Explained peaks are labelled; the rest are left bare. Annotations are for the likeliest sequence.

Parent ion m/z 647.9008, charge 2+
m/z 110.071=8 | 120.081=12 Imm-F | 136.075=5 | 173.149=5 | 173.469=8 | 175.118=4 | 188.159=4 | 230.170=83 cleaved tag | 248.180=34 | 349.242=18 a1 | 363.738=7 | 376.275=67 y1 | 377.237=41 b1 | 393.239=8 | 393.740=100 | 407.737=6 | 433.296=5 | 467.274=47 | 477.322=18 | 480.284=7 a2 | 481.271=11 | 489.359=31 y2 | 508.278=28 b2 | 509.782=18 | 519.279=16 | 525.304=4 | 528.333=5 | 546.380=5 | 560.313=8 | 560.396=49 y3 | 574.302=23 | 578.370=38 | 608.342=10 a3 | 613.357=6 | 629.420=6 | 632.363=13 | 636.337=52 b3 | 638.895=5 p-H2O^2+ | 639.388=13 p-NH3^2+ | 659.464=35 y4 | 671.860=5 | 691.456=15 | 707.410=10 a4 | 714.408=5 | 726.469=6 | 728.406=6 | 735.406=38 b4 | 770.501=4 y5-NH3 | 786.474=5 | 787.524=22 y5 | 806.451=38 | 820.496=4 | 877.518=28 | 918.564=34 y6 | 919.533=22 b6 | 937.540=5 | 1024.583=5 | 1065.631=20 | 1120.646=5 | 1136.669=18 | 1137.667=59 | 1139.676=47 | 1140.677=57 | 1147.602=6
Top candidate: [TMT6plex]-FMQVAIK[TMT6plex] (99%)
Molecular formula: C55[13C]8H105N11[15N]2O13S; Precursor error: -1.1 ppm; Explained intensity: 44%; Cleavages seen: 6 of 6; Observed mass: 1293.787 Da

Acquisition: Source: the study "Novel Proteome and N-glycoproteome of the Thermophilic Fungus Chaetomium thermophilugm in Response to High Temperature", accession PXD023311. organism=Thermochaetoides thermophila. Sample conditions: strain: CGMCC 3.17990; material: mycelium; medium: CCM medium; time: 3 days growth; temperature: 30, 50 and 55 °C mixed in one TMT set; fraction: 13. Digestion: trypsin. Fragmentation: HCD; instrument: Q Exactive Plus.